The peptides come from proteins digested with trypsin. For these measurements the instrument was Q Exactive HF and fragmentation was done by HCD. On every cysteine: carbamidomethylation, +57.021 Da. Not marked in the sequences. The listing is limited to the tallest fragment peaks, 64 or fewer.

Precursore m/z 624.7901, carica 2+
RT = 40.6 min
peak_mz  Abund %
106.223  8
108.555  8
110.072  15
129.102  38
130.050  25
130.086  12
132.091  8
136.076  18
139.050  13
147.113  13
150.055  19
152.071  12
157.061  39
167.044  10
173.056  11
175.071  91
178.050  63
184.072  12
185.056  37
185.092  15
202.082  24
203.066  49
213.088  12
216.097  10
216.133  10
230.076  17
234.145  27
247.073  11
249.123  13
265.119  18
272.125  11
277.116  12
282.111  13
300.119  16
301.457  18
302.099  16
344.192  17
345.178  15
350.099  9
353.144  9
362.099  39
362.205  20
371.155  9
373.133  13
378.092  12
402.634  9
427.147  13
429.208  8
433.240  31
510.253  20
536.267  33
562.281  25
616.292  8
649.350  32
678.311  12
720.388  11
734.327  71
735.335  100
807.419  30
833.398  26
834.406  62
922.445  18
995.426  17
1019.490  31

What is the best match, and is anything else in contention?
NDPDSALGSSTGK, almost certain, 99%

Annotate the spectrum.
| m/z | ion |
|---|---|
| 129.102 | y1-H2O |
| 130.086 | y1-NH3 |
| 147.113 | y1 |
| 202.082 | a2 |
| 230.076 | b2 |
| 510.253 | y11++ |
| 536.267 | y6 |
| 649.350 | y7 |
| 720.388 | y8 |
| 807.419 | y9 |
| 922.445 | y10 |
| 1019.490 | y11 |

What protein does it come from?
Cordon-bleu WH2 repeat protein like 1 (COBLL1, A0A4X1VPH3), residues 714 to 726 (other genes whose proteins hold it: 1).

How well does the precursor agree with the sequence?
Calc. m/z 624.7888, error +2.1 ppm.

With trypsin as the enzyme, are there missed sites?
The peptide contains none.

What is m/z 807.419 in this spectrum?
mz=807.419; ion=y9; description=the last 9 residues (SALGSSTGK), charge 1+